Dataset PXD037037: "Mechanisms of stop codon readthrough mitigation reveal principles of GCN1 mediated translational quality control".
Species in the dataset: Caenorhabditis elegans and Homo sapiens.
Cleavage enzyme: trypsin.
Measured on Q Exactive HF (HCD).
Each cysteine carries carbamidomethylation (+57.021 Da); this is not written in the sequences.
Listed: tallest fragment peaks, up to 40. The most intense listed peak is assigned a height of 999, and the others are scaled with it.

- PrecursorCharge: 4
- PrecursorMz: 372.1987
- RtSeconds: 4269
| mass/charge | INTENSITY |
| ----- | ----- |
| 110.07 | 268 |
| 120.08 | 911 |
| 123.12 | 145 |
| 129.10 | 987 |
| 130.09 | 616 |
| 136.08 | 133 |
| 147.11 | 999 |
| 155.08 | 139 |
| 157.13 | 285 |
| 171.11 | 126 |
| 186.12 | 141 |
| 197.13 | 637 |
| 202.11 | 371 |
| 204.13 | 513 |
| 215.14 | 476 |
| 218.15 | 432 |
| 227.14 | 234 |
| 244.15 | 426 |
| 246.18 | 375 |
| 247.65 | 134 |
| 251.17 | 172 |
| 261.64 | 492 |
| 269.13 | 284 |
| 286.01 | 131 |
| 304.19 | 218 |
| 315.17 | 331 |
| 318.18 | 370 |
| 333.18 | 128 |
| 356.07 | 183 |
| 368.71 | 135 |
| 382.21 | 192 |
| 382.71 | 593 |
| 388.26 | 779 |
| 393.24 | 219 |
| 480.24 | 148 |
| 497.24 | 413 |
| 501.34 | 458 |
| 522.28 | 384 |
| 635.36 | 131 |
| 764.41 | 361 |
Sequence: RVHELEIEFEGK
Estimated confidence: 0.99
PTMs: none
Precursor error: +2.3 ppm
Explained intensity: 52%
Source protein: Nucleosome assembly protein 1-like 1 (nap-1, Q19007)
Residues: 50-61
Taxon: Caenorhabditis elegans
What each peak is: 147.11 y1; 204.13 y2; 333.18 y3; 480.24 y4; 393.24 b3; 522.28 b4; 261.64 b4^2; 635.36 b5; 318.18 b5^2; 764.41 b6; 382.71 b6^2; 129.10 y1-H2O; 130.09 y1-NH3; 186.12 y2-H2O; 315.17 y3-H2O; 120.08 b2-NH3^2; 110.07 immonium H